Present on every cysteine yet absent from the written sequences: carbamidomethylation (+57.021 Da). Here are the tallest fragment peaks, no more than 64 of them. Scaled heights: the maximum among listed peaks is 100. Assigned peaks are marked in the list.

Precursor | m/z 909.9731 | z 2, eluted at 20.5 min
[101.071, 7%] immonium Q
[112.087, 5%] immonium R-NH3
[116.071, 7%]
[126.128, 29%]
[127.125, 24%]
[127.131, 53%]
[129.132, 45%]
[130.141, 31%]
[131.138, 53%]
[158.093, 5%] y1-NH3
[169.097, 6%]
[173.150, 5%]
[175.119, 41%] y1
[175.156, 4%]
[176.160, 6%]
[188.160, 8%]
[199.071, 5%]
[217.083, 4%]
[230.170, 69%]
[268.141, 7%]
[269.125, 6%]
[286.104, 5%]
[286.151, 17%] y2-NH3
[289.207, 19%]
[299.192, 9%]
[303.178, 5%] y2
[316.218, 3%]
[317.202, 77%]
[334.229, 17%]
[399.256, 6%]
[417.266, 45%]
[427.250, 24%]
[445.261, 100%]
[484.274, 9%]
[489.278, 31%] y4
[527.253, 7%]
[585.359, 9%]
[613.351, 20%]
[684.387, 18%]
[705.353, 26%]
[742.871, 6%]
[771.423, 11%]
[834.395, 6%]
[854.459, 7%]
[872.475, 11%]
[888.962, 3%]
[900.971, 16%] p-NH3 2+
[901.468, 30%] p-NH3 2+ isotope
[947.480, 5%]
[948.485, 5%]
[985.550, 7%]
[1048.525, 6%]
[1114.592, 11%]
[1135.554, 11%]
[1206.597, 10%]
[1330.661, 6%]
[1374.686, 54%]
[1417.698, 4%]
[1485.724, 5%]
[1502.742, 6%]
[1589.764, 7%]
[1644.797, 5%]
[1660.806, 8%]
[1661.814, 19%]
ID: TKSQPAASTLESKSVQR selected as M+1
ID confidence: very low, 30%
Alternatives: TKSQ(deam)PAASTLESKSVQR [very low, 20%]; M(ox)QRVGCVELLNTVQR [very low, 5%]
Neutral mass: 1817.932 Da (M+1 peak)

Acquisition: In terms of species, the sample is from Homo sapiens. The sample: strain: U1810; material: lung cancer cell line cells; time: 32 h after transfection; method: TMT-10plex, HiRIEF, Q Exactive. Enzyme: trypsin. Fragmentation used: HCD.